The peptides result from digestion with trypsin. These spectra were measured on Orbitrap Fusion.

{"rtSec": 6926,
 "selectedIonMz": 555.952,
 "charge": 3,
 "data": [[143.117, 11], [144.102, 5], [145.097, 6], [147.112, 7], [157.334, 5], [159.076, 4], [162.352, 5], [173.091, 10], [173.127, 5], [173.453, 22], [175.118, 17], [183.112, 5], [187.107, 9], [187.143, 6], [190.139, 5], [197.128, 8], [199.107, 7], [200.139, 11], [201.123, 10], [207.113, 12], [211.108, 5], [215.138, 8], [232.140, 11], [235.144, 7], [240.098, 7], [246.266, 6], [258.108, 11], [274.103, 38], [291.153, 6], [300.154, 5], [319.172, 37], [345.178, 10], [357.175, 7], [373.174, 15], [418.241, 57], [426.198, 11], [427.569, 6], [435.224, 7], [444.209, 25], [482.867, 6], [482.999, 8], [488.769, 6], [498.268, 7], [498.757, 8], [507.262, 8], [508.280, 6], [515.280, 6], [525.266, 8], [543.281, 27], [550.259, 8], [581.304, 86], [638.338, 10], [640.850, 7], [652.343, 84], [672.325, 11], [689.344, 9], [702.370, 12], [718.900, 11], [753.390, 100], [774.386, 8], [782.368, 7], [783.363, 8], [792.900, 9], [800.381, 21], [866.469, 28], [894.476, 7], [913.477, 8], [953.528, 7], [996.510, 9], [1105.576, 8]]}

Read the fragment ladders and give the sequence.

The 3+ precursor ion, m/z 555.952, has neutral mass 1664.834 Da.

Series: y; read from: C-terminus; start: water plus a proton (19.018):
y1 175.118: +156.100 = R
y2 232.140: +57.022 = G
y3 319.172: +87.032 = S
y4 418.241: +99.069 = V
y5 581.304: +163.063 = Y
y6 652.343: +71.039 = A
y7 753.390: +101.047 = T
y8 866.469: +113.079 = L/I
From the last y ion to the intact peptide (MH+): 799.37 = residues not identified by this step

b ions in order from the N-terminus, measured from a proton (1.007):
b2 159.076: +158.069 = tentatively A + S, or G + T, order unknown
b3 274.103: +115.027 = D
b4 373.174: +99.071 = V
b5 444.209: +71.035 = A
b6 543.281: +99.072 = V
b7 672.325: +129.044 = E
b8 800.381: +128.056 = Q

The steps fix (158.069 Da)DVAVEQLTAYVSGR, where a mass stands for residues that they leave open. Leu and Ile weigh the same, so both are written L.

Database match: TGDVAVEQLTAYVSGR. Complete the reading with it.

TG weighs 158.069, for the gap of 158.069.
Calculated mass 1664.837 Da; observed 1664.834 Da.

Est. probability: 0.99
Fragment matches: 145.10 internal-TA-28; 159.08 b2; 173.09 internal-TA; 175.12 y1; 187.11 internal-VS; 187.14 internal-LT-28; 197.13 internal-LT-18; 215.14 internal-LT; 232.14 y2; 240.10 internal-EQ-18; 258.11 internal-EQ; 274.10 b3; 291.15 y5^2+; 300.15 internal-AVE; 319.17 y3; 345.18 a4; 357.18 internal-VEQ; 373.17 b4; 418.24 y4; 426.20 b5-18; 435.22 internal-TAYV; 444.21 b5; 488.77 y9-18^2+; 515.28 a6; 525.27 b6-18; 543.28 b6; 581.30 y5; 638.34 y12-18^2+; 652.34 y6; 672.33 b7; 753.39 y7; 774.39 y15-17^2+; 782.37 b8-18; 800.38 b8; 866.47 y8; 996.51 b10-18; 1105.58 y10-18